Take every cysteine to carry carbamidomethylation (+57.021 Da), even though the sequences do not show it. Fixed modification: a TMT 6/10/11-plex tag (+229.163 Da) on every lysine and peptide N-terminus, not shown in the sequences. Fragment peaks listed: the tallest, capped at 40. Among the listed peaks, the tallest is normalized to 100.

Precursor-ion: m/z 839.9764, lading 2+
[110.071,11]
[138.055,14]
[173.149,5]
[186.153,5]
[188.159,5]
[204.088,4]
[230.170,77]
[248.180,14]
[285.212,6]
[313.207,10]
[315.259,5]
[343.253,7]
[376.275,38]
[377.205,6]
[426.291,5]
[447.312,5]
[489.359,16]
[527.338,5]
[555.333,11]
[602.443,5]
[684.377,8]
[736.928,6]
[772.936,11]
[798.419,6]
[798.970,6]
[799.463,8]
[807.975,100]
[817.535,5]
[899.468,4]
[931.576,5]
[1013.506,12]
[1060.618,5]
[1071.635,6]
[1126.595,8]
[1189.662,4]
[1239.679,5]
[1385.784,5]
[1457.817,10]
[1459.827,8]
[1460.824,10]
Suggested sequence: M[Oxidation]LEENTNILK (99%)
Mods: oxidation on M1
Chemical formula: C67[13C]8H129N15[15N]2O23S
Protein match: Tropomodulin-3 (Tmod3, Q9JHJ0)
Species: Mus musculus
Residues the ladder does not order: T6-N7
Fragment annotation: y1 +K = 376.275, y2 +L = 489.359, y3 +I = 602.443, y5 +TN = 817.535, y6 +N = 931.576, y7 +E = 1060.618, y8 +E = 1189.662, b1 +M[Oxidation] = 377.205, b2-CH4SO = 426.291, b3-CH4SO = 555.333, b4-CH4SO = 684.377, b5-CH4SO = 798.419, b6-CH4SO = 899.468, b7-CH4SO = 1013.506, b8-CH4SO = 1126.595, b9-CH4SO = 1239.679, parent-CH4SO(2+) = 807.975, cleaved tag = 230.170

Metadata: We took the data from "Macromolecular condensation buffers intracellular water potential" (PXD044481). Biological source: Mus musculus. The sample: material: primary lung fibroblasts; tmt channels: control, hypoosmotic, hyperosmotic, low temperature, high temperature (duplicates) mixed in one run. The protease used was trypsin. Acquisition details: instrument Q Exactive, fragmentation HCD.